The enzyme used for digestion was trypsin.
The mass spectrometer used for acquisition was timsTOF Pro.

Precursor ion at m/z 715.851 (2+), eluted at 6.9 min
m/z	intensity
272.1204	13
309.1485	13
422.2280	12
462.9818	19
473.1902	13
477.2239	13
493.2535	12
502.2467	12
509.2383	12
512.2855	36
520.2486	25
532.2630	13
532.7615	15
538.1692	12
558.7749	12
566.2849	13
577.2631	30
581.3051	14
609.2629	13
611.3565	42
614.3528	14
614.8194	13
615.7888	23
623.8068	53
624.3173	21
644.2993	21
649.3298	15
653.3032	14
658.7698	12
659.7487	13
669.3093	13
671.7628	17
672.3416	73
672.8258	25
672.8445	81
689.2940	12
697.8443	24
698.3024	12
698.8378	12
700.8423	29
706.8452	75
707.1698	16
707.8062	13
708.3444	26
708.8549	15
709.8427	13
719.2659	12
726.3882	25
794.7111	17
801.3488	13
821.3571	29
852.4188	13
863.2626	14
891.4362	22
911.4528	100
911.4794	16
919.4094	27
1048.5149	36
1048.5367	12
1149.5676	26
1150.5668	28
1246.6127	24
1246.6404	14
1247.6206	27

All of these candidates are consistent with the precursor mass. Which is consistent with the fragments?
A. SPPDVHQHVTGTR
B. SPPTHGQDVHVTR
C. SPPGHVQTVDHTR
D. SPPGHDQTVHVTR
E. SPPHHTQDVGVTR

Option: B; peptide: SPPTHGQDVHVTR.

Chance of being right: 99%
Fragment annotation:
y12^2 iso1	672.8445
precursor-H2O^2	706.8452
y12^2	672.3416
y11^2	623.8068
y5	611.3565
y4	512.2855
b6	577.2631
y10 iso1	1150.5668
b9	919.4094
y10	1149.5676
b5	520.2486
y6	726.3882
y8	911.4794
y11	1246.6404
y11-H2O^2	614.8194
y10-H2O^2	566.2849
b5-H2O	502.2467
y9	1048.5367